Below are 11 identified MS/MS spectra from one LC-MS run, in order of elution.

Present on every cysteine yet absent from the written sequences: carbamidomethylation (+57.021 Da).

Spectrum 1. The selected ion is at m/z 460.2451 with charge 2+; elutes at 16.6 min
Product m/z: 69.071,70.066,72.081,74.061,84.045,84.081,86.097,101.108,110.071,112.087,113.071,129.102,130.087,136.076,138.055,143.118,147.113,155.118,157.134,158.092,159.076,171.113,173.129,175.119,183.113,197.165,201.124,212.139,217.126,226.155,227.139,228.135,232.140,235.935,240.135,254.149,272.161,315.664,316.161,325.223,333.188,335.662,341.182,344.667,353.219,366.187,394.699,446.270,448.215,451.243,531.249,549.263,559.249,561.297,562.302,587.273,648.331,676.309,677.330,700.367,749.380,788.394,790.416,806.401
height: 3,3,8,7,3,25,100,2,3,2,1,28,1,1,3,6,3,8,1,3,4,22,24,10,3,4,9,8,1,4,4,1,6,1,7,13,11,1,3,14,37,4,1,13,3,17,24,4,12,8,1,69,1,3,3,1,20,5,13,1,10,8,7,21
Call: IGTVTDTGR
Confidence in the match: 0.99
Error: -1.5 ppm
Intensity explained: 71%
From protein: Phosphoribosylformylglycinamidine synthase subunit PurL (purL, Q0RB35)
Protein positions: 394-402
Annotation:
ion	m/z
Imm-V	72.081
Imm-T	74.061
Imm-L/I	86.097
Imm-R-NH3	112.087
a2	143.118
y1-NH3	158.092
int(GT)	159.076
b2	171.113
int(TV-CO)	173.129
y1	175.119
int(TV-H2O)	183.113
int(TV)	201.124
y2	232.140
b3-H2O	254.149
b3	272.161
y6-H2O(2+)	315.664
y3-NH3	316.161
y3	333.188
b4-H2O	353.219
y7-H2O(2+)	366.187
y8-H2O(2+)	394.699
y4	448.215
precursor-H2O(2+)	451.243
y5-H2O	531.249
y5	549.263
y6	648.331
y7	749.380
y8-H2O	788.394
y8	806.401

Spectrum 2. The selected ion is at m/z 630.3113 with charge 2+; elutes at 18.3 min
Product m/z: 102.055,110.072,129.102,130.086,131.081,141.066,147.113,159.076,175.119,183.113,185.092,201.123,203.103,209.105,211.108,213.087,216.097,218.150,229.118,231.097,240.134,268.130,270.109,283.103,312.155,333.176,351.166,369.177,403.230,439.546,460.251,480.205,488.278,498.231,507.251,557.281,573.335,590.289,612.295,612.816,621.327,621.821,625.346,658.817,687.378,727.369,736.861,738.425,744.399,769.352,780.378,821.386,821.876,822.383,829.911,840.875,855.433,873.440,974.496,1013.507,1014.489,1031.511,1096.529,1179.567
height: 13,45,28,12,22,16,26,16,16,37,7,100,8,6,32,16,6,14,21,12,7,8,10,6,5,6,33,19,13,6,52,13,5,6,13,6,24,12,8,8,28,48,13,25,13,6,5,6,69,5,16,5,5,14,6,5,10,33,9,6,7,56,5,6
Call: EVGTEGNLGGQAK
Confidence in the match: 0.90
Error: -5.8 ppm
Intensity explained: 61%
From protein: Circadian input-output histidine kinase CikA (FRAAL6414, Q0RBZ3)
Protein positions: 141-153
Annotation:
ion	m/z
a1	102.055
y1-H2O	129.102
y1-NH3	130.086
int(GT-CO)	131.081
int(GT-H2O)	141.066
y1	147.113
int(GT)	159.076
a2	201.123
int(TE-CO)	203.103
b2-H2O	211.108
int(TE-H2O)	213.087
y2	218.150
b2	229.118
int(TE)	231.097
b3-H2O	268.130
b4-H2O	369.177
y4	403.230
y5	460.251
y11-H2O(2+)	507.251
y12-NH3(2+)	557.281
y6	573.335
y7	687.378
y8-NH3	727.369
y8	744.399
y9-H2O	855.433
y9	873.440
y10	974.496
y11-H2O	1013.507
y11-NH3	1014.489
y11	1031.511

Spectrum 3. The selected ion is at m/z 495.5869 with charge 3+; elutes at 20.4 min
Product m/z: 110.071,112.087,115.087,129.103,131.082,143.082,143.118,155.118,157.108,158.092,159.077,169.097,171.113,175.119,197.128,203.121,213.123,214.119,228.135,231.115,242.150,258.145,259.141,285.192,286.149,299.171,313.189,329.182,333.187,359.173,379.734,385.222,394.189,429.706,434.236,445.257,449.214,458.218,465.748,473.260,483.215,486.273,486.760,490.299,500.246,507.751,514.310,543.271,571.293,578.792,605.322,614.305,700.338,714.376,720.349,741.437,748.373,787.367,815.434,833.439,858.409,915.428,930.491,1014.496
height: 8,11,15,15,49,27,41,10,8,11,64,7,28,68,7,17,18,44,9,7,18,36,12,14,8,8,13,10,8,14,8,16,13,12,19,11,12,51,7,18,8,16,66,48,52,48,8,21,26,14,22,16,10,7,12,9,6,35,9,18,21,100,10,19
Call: SAVAAAVGASEHTSAR
Confidence in the match: 0.99
Error: +0.6 ppm
Intensity explained: 66%
From protein: Clp-family ATP-binding protease (FRAAL4431, Q0RHF5)
Protein positions: 32-47
Annotation:
ion	m/z
Imm-H	110.071
Imm-R-NH3	112.087
int(AA-CO)	115.087
a2	131.082
int(AA)	143.082
int(AV-CO)	143.118
y1-H2O	157.108
y1-NH3	158.092
b2	159.077
int(AV)	171.113
y1	175.119
int(AAA)	214.119
int(AVG)	228.135
int(AVA)	242.150
b3	258.145
y5(2+)	286.149
int(AAVG)	299.171
int(AVAA)	313.189
b4	329.182
y3	333.187
y7(2+)	394.189
y8(2+)	429.706
y4	434.236
y9-H2O(2+)	449.214
y9(2+)	458.218
y10(2+)	507.751
y11(2+)	543.271
y5	571.293
y12(2+)	578.792
y13(2+)	614.305
y6	700.338
y7	787.367
y8	858.409
y9	915.428
y10	1014.496

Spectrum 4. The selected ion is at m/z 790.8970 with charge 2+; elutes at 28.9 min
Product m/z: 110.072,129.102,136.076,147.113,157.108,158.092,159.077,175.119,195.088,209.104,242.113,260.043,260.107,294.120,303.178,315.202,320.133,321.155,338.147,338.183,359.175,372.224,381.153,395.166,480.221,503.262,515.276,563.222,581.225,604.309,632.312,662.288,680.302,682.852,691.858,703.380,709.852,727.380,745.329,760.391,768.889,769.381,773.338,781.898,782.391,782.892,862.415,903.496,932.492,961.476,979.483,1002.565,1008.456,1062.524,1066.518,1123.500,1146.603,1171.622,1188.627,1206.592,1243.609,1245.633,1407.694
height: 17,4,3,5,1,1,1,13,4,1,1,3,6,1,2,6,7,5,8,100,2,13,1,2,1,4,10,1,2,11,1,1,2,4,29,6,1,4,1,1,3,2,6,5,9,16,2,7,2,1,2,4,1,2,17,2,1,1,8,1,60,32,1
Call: AGMVRPGSTLTGDYR
Confidence in the match: 0.90
Error: +1.1 ppm
Intensity explained: 53%
From protein: RAMA domain-containing protein (FRAAL0261, Q0RU07)
Protein positions: 321-335
Annotation:
ion	m/z
Imm-Y	136.076
y1-H2O	157.108
y1-NH3	158.092
int(TG)	159.077
y1	175.119
int(PGS)	242.113
b3	260.107
y2-NH3	321.155
y2	338.183
b4	359.175
b5	515.276
precursor-H2O(2+)	781.898
precursor-NH3(2+)	782.391
precursor-NH3(2+)+i	782.892
y10	1066.518
b13	1243.609

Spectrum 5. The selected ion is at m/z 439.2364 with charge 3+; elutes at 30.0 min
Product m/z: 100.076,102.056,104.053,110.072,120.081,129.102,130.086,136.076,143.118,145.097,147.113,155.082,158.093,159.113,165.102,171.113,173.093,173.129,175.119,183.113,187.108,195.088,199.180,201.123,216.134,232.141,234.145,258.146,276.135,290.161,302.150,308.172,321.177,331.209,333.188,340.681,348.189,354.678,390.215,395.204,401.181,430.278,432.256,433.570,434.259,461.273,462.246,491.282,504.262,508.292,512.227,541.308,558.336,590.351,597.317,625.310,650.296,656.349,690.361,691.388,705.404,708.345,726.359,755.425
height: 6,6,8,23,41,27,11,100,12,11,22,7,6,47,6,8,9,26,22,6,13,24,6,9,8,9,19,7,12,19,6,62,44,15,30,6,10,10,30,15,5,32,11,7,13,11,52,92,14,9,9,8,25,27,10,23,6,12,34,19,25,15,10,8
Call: HGIPGYTVGISSK
Confidence in the match: 0.99
Error: -4.4 ppm
Intensity explained: 55%
From protein: Glutamate-1-semialdehyde aminotransferase (Aminomutase), PLP-dependent (FRAAL6024, Q0RD26)
Protein positions: 381-393
Annotation:
ion	m/z
Imm-H	110.072
y1-H2O	129.102
y1-NH3	130.086
Imm-Y	136.076
int(GI-CO)	143.118
y1	147.113
int(PG)	155.082
int(GI)	171.113
int(TV-CO)	173.129
int(TV-H2O)	183.113
b2	195.088
int(TV)	201.123
y2-H2O	216.134
y2	234.145
int(TVG)	258.146
b3-H2O	290.161
b3	308.172
y3	321.177
b7-H2O(2+)	354.678
y4	434.259
b5	462.246
y5	491.282
y6	590.351
a6	597.317
b6	625.310
b7-H2O	708.345
b7	726.359

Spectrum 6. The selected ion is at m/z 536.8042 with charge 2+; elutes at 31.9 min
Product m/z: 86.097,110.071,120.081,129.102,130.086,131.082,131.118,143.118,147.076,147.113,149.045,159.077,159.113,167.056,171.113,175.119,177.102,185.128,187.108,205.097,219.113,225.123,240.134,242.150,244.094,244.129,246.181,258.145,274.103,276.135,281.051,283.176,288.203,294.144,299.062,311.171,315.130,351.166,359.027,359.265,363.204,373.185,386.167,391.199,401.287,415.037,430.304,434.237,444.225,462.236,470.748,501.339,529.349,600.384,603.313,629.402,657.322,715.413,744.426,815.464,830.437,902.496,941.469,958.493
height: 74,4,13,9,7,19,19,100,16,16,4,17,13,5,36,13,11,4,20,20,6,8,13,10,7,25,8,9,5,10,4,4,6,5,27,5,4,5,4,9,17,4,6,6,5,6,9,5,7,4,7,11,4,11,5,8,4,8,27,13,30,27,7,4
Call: GLSADQAALVK
Confidence in the match: 0.99
Error: +1.3 ppm
Intensity explained: 54%
From protein: Phosphate-binding protein (pstS, Q0RBM6)
Protein positions: 307-317
Annotation:
ion	m/z
Imm-L/I	86.097
y1-H2O	129.102
y1-NH3	130.086
int(SA-CO)	131.082
a2	143.118
y1	147.113
int(SA)	159.077
b2	171.113
int(AL)	185.128
b3-H2O	240.134
int(DQ)	244.094
y2	246.181
b3	258.145
int(SAD)	274.103
b4-H2O	311.171
int(ADQ)	315.130
y3	359.265
int(ADQA)	386.167
y4	430.304
y5	501.339
y6	629.402
y7	744.426
y8	815.464
y9	902.496

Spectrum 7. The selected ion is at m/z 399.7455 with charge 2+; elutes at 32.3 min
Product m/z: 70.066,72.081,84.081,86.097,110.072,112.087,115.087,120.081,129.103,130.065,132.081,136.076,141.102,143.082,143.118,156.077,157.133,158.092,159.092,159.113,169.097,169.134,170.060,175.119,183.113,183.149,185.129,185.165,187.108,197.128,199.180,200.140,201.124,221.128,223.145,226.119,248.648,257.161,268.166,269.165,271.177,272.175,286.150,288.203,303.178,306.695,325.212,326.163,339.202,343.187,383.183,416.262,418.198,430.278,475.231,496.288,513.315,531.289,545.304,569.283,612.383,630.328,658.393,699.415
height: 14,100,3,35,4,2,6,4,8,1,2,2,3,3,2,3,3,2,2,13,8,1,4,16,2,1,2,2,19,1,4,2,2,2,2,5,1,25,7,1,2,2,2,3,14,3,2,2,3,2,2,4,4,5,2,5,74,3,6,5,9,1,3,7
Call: VSVPQLR
Confidence in the match: 0.99
Error: +0.6 ppm
Intensity explained: 74%
From protein: Uncharacterized protein (FRAAL4239, Q0RHZ2)
Protein positions: 166-172
Annotation:
ion	m/z
Imm-P	70.066
Imm-V	72.081
Imm-L/I	86.097
Imm-R-NH3	112.087
y1-NH3	158.092
a2	159.113
b2-H2O	169.097
int(VP-CO)	169.134
y1	175.119
b2	187.108
int(VP)	197.128
int(PQ)	226.119
y4-NH3(2+)	248.648
y4(2+)	257.161
b3-H2O	268.166
y2-NH3	271.177
y2	288.203
y5(2+)	306.695
int(PQL)	339.202
y3	416.262
y4-NH3	496.288
y4	513.315
y5	612.383
y6	699.415

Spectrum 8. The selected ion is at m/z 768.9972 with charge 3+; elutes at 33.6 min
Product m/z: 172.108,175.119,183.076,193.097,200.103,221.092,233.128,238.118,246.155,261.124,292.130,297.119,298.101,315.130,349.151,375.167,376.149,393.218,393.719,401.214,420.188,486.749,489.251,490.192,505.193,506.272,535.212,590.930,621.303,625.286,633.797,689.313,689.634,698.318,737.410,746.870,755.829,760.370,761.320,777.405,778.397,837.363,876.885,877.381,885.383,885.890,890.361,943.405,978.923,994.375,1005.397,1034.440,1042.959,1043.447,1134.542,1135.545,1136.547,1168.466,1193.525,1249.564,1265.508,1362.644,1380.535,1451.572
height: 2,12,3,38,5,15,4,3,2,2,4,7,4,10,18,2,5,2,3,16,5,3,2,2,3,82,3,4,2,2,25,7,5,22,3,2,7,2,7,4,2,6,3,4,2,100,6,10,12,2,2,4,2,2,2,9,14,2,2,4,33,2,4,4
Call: GYQADPYDEPGGYDRDPYAR
Confidence in the match: 0.99
Error: -0.9 ppm
Intensity explained: 74%
From protein: FHA domain-containing protein (FRAAL6520, Q0RBP1)
Protein positions: 106-125
Annotation:
ion	m/z
int(QA-CO)	172.108
y1	175.119
a2	193.097
int(QA)	200.103
b2	221.092
int(PY-CO)	233.128
y2	246.155
int(PY)	261.124
int(YQ)	292.130
int(QAD)	315.130
b3	349.151
int(PGGY)	375.167
int(DPY)	376.149
b4	420.188
y4-NH3	489.251
int(PGGYD)	490.192
int(PYDE)	505.193
y4	506.272
b5	535.212
y5	621.303
y11-NH3(2+)	625.286
y11(2+)	633.797
y12-H2O(2+)	689.313
y12(2+)	698.318
y13(2+)	755.829
y6-NH3	760.370
y6	777.405
y14(2+)	837.363
y15-H2O(2+)	876.885
y15-NH3(2+)	877.381
y15(2+)	885.890
y16(2+)	943.405
y17(2+)	978.923
y18-NH3(2+)	1034.440
y18(2+)	1042.959
y11-NH3	1249.564

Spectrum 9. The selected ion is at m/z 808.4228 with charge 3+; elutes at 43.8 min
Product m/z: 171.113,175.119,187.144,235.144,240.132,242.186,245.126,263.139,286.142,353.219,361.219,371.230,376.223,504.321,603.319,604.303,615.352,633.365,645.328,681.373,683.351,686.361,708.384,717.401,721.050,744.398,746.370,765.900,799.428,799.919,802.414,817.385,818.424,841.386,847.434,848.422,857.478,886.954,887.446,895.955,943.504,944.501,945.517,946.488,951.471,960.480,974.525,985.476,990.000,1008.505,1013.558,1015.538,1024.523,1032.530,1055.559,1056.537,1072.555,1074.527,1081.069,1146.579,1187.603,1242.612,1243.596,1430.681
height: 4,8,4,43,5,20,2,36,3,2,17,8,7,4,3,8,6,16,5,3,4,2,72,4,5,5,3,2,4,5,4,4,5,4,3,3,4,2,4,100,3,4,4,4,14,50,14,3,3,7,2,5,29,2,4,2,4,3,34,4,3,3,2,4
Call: YVLKEPYDIRGDGVTIGADVSR
Confidence in the match: 0.99
Error: -1.1 ppm
Intensity explained: 84%
From protein: Glutathionylspermidine synthase pre-ATP-grasp-like domain-containing protein (FRAAL4660, Q0RGT4)
Protein positions: 349-370
Annotation:
ion	m/z
int(IG)	171.113
y1	175.119
a2	235.144
int(LK)	242.186
b2-H2O	245.126
b2	263.139
int(ADV)	286.142
int(LKE-H2O)	353.219
y3	361.219
int(LKE)	371.230
b3	376.223
b4	504.321
y6	604.303
b5-H2O	615.352
b5	633.365
y19(3+)	683.351
y14(2+)	708.384
y7	717.401
y20(3+)	721.050
y15(2+)	765.900
precursor-H2O(3+)	802.414
y8	818.424
y16(2+)	847.434
y17-H2O(2+)	886.954
y17-NH3(2+)	887.446
y17(2+)	895.955
y18-H2O(2+)	951.471
y18(2+)	960.480
y10	974.525
b8	1008.505
y19(2+)	1024.523
b20-H2O(2+)	1072.555
y20(2+)	1081.069
y12	1146.579

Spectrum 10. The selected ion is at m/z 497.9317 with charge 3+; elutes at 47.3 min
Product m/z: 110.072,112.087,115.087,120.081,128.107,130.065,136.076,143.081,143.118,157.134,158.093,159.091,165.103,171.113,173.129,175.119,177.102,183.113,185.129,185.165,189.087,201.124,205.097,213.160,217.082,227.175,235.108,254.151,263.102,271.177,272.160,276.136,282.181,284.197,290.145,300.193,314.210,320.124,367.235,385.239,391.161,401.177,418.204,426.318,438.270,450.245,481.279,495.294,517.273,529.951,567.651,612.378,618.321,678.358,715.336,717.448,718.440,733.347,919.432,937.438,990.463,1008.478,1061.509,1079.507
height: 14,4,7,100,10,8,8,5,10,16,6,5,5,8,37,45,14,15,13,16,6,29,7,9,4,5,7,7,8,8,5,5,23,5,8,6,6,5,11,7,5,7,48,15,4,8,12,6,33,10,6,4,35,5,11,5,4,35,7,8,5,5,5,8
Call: VTVIAAGFDTVQDR
Confidence in the match: 0.99
Error: +0.2 ppm
Intensity explained: 77%
From protein: Cell division protein FtsZ (ftsZ, Q0RNN7)
Protein positions: 345-358
Annotation:
ion	m/z
Imm-R-NH3	112.087
int(AA-CO)	115.087
Imm-F	120.081
int(AA)	143.081
int(IA-CO)	157.134
y1-NH3	158.093
a2	173.129
y1	175.119
int(GF-CO)	177.102
b2-H2O	183.113
int(IA)	185.129
int(VI-CO)	185.165
int(DT-CO)	189.087
b2	201.124
int(GF)	205.097
int(VI)	213.160
int(DT)	217.082
int(FD-CO)	235.108
int(FD)	263.102
int(AGF)	276.136
b3-H2O	282.181
int(VIA)	284.197
y2	290.145
b3	300.193
int(TVI)	314.210
int(GFD)	320.124
int(AGFD)	391.161
y3-NH3	401.177
y3	418.204
y4	517.273
b7	612.378
y5	618.321
y6-H2O	715.336
y6	733.347
y8-H2O	919.432
y8	937.438
y9-H2O	990.463
y9	1008.478
y10-H2O	1061.509
y10	1079.507

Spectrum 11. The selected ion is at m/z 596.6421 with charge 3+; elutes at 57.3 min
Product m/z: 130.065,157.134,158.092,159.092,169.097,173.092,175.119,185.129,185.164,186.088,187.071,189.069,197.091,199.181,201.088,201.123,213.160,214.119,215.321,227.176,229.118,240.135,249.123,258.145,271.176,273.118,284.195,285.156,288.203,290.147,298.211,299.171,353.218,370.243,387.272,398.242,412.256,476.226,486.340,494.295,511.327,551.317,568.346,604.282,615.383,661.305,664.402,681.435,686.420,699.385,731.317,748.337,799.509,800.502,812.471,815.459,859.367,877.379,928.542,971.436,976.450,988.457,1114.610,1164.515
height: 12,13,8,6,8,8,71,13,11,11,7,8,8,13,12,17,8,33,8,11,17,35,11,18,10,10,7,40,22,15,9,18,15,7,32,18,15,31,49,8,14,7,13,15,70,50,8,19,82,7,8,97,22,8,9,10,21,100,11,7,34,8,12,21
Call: VNAILIGMVESGQWDR
Confidence in the match: 0.99
Error: +0.5 ppm
Intensity explained: 61%
From protein: Short-chain dehydrogenase/reductase SDR (FRAAL1958, Q0RPC5)
Protein positions: 178-193
Annotation:
ion	m/z
int(AI-CO)	157.134
y1-NH3	158.092
Imm-W	159.092
y1	175.119
int(AI)	185.129
int(NA)	186.088
int(GM)	189.069
b2-NH3	197.091
int(IL-CO)	199.181
int(VE-CO)	201.123
b2	214.119
int(IL)	227.176
int(VE)	229.118
y2-NH3	273.118
int(LIG)	284.195
b3	285.156
y2	290.147
int(AIL)	298.211
int(NAI)	299.171
a4	370.243
b4	398.242
int(NAIL)	412.256
y3	476.226
b5-NH3	494.295
b5	511.327
y4	604.282
y5	661.305
b7-NH3	664.402
b7	681.435
y6-NH3	731.317
y6	748.337
b8	812.471
y7-H2O	859.367
y7	877.379
y8	976.450
y10	1164.515
Further peaks fit a co-eluting peptide: GSLVNTTGEELAEVVLR/3 at m/z 596.32, with b3 258.145, y2 288.203, y3 387.272, y4 486.340, y5 615.383, y6 686.420, y7 799.509, y8 928.542, b10 988.457, y10 1114.610

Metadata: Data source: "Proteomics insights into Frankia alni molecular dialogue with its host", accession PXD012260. Species sampled: Frankia alni ACN14a. Recorded for this sample: strain: ACN14a. The protease here was trypsin. Measured on Q Exactive.